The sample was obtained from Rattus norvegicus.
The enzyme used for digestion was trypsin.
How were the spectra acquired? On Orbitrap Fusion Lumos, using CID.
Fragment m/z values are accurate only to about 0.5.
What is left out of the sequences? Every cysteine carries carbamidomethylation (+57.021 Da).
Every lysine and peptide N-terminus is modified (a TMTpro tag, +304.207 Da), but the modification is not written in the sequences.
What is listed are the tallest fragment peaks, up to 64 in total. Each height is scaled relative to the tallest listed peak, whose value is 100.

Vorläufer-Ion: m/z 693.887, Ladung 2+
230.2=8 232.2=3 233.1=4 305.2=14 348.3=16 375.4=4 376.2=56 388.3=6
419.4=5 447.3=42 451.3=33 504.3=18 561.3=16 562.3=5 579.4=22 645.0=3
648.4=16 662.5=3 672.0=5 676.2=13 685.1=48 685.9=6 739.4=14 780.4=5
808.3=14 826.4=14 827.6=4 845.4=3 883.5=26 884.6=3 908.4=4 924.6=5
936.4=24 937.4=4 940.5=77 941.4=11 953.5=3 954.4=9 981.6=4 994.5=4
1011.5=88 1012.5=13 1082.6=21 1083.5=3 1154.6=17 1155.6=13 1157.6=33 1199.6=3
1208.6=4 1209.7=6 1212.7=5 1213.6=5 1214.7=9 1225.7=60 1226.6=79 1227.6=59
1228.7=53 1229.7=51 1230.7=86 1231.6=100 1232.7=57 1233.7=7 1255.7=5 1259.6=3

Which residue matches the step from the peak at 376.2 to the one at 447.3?
Observed difference: 71.1. Matching residue: alanine (A). Residue mass: 71.0.

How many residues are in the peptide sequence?
Its length is 8 residues.

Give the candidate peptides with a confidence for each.
#1 AAGGSCQK: confident

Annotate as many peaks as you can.
348.3 -> a1, 376.2 -> b1, 419.4 -> a2, 447.3 -> b2, 451.3 -> y1, 504.3 -> b3, 561.3 -> b4 or y2-H2O, 579.4 -> y2, 648.4 -> b5, 685.1 -> precursor-H2O++, 739.4 -> y3, 780.4 -> a6, 808.3 -> b6, 826.4 -> y4, 827.6 -> y4 isotope, 883.5 -> y5, 884.6 -> y5 isotope, 908.4 -> a7, 936.4 -> b7, 937.4 -> b7 isotope, 940.5 -> y6, 941.4 -> y6 isotope, 994.5 -> y7-NH3, 1011.5 -> y7, 1012.5 -> y7 isotope

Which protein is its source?
Basement membrane-specific heparan sulfate proteoglycan core protein (Lama1, D4A409), residues 1508 to 1515 (not unique: other genes encoding it, 1).

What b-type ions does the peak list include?
b1, b2, b3, b5, b6 and b7.

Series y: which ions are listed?
y1, y2, y3, y4, y5, y6 and y7.